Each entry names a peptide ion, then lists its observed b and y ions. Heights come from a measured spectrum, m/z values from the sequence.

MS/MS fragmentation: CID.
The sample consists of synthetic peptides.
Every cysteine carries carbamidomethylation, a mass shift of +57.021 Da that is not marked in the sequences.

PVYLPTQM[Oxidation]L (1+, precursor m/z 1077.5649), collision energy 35
360.192 2 b3
407.196 1 y3
473.276 4 b4
508.244 1 y4
570.329 2 b5
605.296 100 y5
671.376 2 b6
718.380 22 y6
799.435 13 b7
881.444 8 y7
946.470 14 b8

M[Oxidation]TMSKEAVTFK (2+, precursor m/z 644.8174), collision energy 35
249.090 48 b2
294.181 26 y2
347.692 9 y6++
380.131 22 b3
395.229 87 y3
398.172 4 b7++
411.740 9 y7++
467.163 13 b4
494.297 30 y4
498.230 9 b9++
520.776 22 y9++
565.334 52 y5
571.300 100 y10++
571.765 43 b10++
595.258 57 b5
694.377 87 y6
724.300 17 b6
795.338 17 b7
822.472 39 y7
894.406 52 b8
909.504 100 y8
995.454 26 b9
1040.544 57 y9
1141.592 13 y10
1142.522 39 b10

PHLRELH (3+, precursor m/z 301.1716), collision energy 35
156.077 6 y1
235.119 11 b2
269.161 17 y2
317.177 6 b5++
334.198 61 y5++
373.719 6 b6++
402.727 100 y6++

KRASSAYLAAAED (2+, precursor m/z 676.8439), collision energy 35
263.087 3 y2
334.124 4 y3
405.162 4 y4
439.248 4 b8++
474.767 18 b9++
476.199 5 y5
510.285 38 b10++
530.305 3 b5
545.804 30 b11++
589.283 4 y6
601.342 12 b6
610.325 100 b12++
752.346 2 y7
764.405 14 b7
877.489 25 b8
948.526 28 b9
1019.563 22 b10
1090.600 14 b11
1224.585 2 y12

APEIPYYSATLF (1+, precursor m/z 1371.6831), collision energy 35
671.340 8 b6
701.350 2 y6
834.403 20 b7
921.435 14 b8
961.467 48 y8
992.472 20 b9
1074.551 13 y9
1093.520 35 b10
1203.593 2 y10
1206.604 100 b11
1300.646 2 y11

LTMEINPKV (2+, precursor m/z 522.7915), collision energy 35
215.139 27 b2
246.181 3 y2
343.234 20 y3
346.180 1 b3
415.726 34 y7++
457.277 34 y4
464.252 19 b8++
466.250 9 y8++
475.222 17 b4
570.361 36 y5
588.306 25 b5
699.404 26 y6
702.349 12 b6
799.402 2 b7
830.444 100 y7
927.497 6 b8
931.492 9 y8

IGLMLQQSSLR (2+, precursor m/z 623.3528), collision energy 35
175.119 1 y1
284.197 16 b3
288.203 8 y2
359.696 3 y6++
375.235 25 y3
415.237 26 b4
416.238 8 y7++
462.267 49 y4
481.758 17 y8++
528.321 25 b5
538.300 33 y9++
566.811 9 y10++
590.326 64 y5
656.380 18 b6
718.384 100 y6
784.439 15 b7
831.468 93 y7
871.471 8 b8
958.503 5 b9
962.509 51 y8
1071.587 8 b10
1075.593 3 y9
1132.614 7 y10